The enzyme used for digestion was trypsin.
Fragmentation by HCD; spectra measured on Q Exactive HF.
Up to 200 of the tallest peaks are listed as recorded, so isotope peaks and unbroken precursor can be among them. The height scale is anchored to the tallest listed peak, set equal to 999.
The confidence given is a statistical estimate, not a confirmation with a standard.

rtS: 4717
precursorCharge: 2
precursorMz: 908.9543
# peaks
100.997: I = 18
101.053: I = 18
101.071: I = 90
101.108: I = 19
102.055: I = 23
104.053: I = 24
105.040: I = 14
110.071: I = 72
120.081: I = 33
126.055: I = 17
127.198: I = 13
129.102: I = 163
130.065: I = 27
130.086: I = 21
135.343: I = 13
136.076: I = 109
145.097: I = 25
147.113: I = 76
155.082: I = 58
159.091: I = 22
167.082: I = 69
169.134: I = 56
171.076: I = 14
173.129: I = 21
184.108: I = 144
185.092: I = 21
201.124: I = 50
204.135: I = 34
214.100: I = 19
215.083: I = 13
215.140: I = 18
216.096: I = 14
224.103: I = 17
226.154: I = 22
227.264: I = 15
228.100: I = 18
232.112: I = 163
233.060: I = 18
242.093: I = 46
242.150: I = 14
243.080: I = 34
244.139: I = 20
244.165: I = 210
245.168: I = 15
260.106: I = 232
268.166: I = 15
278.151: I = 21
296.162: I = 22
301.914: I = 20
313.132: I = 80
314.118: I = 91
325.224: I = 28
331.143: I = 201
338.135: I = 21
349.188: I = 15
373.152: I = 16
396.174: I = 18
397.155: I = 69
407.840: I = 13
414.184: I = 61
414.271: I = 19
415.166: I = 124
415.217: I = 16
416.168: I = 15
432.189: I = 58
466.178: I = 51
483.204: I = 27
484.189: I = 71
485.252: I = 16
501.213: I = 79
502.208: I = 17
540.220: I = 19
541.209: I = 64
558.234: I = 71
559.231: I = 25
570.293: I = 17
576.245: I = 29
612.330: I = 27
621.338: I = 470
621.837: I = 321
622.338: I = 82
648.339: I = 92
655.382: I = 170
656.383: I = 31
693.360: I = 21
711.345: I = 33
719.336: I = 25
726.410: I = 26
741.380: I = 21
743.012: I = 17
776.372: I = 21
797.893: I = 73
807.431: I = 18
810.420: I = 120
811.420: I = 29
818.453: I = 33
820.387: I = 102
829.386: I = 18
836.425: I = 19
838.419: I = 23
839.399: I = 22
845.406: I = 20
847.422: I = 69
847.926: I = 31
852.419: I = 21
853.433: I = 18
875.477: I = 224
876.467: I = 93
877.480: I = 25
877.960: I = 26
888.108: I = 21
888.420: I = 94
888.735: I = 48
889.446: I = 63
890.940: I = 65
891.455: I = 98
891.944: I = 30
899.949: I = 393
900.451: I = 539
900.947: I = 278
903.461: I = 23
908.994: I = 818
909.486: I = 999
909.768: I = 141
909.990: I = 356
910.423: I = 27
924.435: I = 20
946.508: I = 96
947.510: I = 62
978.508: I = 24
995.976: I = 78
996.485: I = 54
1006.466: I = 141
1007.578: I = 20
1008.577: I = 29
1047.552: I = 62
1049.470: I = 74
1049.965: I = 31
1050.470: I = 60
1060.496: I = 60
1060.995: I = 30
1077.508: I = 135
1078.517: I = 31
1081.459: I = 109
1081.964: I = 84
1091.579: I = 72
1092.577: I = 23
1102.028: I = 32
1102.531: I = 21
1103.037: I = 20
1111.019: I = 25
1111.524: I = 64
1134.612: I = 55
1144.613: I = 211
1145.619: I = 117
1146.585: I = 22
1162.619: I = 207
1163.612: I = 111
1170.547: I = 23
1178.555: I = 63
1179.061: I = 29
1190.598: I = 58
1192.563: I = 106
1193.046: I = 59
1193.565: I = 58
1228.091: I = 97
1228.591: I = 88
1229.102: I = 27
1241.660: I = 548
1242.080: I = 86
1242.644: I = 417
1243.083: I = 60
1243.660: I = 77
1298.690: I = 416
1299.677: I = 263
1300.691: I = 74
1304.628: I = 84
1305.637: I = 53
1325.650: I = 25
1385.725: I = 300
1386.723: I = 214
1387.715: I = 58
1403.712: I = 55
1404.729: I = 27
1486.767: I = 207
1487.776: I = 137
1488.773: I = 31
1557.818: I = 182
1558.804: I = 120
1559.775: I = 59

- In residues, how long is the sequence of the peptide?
  18 amino acid residues.

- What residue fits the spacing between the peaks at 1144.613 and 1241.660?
  The observed gap, 97.047, agrees with the residue mass of proline (P), 97.053.

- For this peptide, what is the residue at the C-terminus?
  S, that is, serine.

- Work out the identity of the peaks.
  a1 101.071
M immonium 104.053
GP internal 155.082
W immonium 159.091
TV-CO internal 173.129
TV internal 201.124
a2 232.112
b2-H2O 242.093
b2-NH3 243.080
b2 260.106
PPT-H2O internal 278.151
PPT internal 296.162
b3-H2O 313.132
b3-NH3 314.118
b3 331.143
b4-H2O 414.184
b4-NH3 415.166
b4-NH3 isotope 416.168
b4 432.189
b5-H2O 501.213
b6-H2O 558.234
b6 576.245
y12-H2O^2+ 612.330
y12^2+ 621.338
y12^2+ isotope 621.837
y12^2+ 2nd isotope 622.338
y5 648.339
y14^2+ 693.360
b16-H2O^2+ 797.893
y7 818.453
y17-NH3^2+ 836.425
b17-H2O^2+ 847.422
b17-H2O^2+ isotope 847.926
y8 875.477
prec-H2O^2+ 899.949
prec-NH3^2+ 900.451
prec-NH3^2+ isotope 900.947
b10-H2O 924.435
y9 946.508
y9 isotope 947.510
y10 1047.552
y11 1144.613
y11 isotope 1145.619
y12 1241.660
y13 1298.690
b14 1325.650
y14 1385.725
y14 isotope 1386.723
y14 2nd isotope 1387.715
y15 1486.767
y15 isotope 1487.776
y15 2nd isotope 1488.773
y16 1557.818

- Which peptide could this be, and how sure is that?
  QMATSGPPTAGGLRWTVS
Match probability: 99%

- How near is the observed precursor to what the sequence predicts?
  The deviation from the calculated m/z of 908.9542 is +0.2 ppm.

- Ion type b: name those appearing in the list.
  b2, b3, b4, b6 and b14.

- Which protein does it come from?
  Small VCP/p97-interacting protein (Svip, Q3UZP4), residues 60 to 77.

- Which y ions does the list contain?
  y5, y7, y8, y9, y10, y11, y12, y13, y14, y15 and y16.